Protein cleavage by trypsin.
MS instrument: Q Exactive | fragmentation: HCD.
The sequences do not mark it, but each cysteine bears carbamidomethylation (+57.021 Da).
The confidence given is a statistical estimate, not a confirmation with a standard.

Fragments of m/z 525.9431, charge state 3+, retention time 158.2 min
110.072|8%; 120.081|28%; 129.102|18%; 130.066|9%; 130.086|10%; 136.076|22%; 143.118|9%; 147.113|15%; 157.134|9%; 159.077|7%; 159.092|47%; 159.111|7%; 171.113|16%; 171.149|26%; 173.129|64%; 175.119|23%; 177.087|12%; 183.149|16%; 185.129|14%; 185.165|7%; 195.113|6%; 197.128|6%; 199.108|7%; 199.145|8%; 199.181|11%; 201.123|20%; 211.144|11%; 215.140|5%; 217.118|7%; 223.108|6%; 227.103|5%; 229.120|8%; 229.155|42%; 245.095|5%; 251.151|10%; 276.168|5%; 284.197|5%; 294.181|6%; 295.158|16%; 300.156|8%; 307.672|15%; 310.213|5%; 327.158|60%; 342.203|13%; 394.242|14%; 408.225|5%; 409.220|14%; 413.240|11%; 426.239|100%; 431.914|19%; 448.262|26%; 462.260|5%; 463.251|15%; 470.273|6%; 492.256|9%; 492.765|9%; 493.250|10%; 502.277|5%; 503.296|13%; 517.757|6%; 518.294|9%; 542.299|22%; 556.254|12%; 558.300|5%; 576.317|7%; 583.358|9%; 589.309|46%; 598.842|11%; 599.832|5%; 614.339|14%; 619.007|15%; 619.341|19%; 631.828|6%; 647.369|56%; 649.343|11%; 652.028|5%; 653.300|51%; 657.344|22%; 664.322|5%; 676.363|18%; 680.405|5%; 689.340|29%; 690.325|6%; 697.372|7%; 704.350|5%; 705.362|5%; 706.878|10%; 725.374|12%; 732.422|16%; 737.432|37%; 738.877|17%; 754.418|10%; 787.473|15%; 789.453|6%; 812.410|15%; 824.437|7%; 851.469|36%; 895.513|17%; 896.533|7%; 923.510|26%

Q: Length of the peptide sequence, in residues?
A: It has 13 residues.

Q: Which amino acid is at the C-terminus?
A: Residue: arginine (R).

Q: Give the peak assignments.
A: Imm-F 120.08, Imm-W 159.09, a(2) 171.15, y(1) 175.12, b(2) 199.15, y(5)-CH4SO 2+ 295.16, y(5) 2+ 327.16, y(3) 409.22, b(8) 2+ 462.26, b(4) 470.27, y(4)-CH4SO 492.26, b(9)-NH3 2+ 502.28, y(4) 556.25, b(5) 583.36, y(5)-CH4SO 589.31, y(10)-CH4SO 2+ 599.83, y(10) 2+ 631.83, y(11)-CH4SO 2+ 657.34, b(6) 680.41, y(11) 2+ 689.34, y(12)-CH4SO 2+ 706.88, b(7) 737.43, y(12) 2+ 738.88, a(8) 895.51, b(8) 923.51

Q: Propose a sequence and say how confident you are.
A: VVDRLPGWPM[Oxidation]FSR
Estimated confidence: 0.99
Also possible: none